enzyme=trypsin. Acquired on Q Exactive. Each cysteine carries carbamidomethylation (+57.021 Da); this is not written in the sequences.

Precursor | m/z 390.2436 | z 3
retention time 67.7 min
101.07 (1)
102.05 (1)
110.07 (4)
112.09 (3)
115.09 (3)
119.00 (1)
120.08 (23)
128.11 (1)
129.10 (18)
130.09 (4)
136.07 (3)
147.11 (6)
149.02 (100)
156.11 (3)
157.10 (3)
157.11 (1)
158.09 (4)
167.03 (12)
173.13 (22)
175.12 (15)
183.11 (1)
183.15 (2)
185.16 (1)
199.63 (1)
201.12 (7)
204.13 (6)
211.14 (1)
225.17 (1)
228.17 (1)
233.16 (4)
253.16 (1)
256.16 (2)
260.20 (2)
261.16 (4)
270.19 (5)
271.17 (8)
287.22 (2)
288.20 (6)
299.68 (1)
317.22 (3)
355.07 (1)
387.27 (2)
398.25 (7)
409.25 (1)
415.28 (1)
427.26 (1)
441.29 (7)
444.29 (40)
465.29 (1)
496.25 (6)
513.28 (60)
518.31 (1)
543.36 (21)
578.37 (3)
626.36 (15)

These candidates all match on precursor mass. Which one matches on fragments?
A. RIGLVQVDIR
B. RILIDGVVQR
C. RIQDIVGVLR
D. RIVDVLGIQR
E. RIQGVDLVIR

Option C, RIQDIVGVLR.

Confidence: almost certain, 99%
Annotation: Q immonium = 101.07; R-NH3 immonium = 112.09; int. VG-CO = 129.10; int. VG = 157.10; y_1-H2O+ = 157.11; y_1-NH3+ = 158.09; y_1+ = 175.12; b_3++ = 199.63; b_2-NH3+ = 253.16; int. VGV = 256.16; b_2+ = 270.19; y_2-NH3+ = 271.17; y_2+ = 288.20; y_3+ = 387.27; b_3+ = 398.25; y_4-NH3+ = 427.26; y_4+ = 444.29; b_4-NH3+ = 496.25; b_4+ = 513.28; y_5+ = 543.36; b_5+ = 626.36